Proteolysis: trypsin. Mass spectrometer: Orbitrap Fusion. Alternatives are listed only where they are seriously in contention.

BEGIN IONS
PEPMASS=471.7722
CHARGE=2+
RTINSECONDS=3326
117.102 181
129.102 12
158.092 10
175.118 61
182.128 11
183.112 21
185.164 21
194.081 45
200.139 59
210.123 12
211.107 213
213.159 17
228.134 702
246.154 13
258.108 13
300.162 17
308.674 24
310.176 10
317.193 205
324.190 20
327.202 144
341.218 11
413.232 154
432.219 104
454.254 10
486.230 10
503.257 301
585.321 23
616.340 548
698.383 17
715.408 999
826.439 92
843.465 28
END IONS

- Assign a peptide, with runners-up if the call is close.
  VQVLADAAR [99%]

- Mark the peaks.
  y7	715.408
b2	228.134
y6	616.340
y5	503.257
b2-NH3	211.107
y3	317.193
y8-H2O++	413.232
b3	327.202
y4	432.219
y8-NH3	826.439
y1	175.118
a2	200.139
y8	843.465
y6++	308.674
internal VL-CO	185.164
internal VL	213.159
y3-NH3	300.162
y7-NH3	698.383
internal ADA	258.108
y2	246.154
b2-H2O	210.123
internal QVL	341.218
y5-NH3	486.230
b3-NH3	310.176
y1-NH3	158.092

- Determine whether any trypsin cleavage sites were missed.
  It has none.

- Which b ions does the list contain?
  b2 and b3.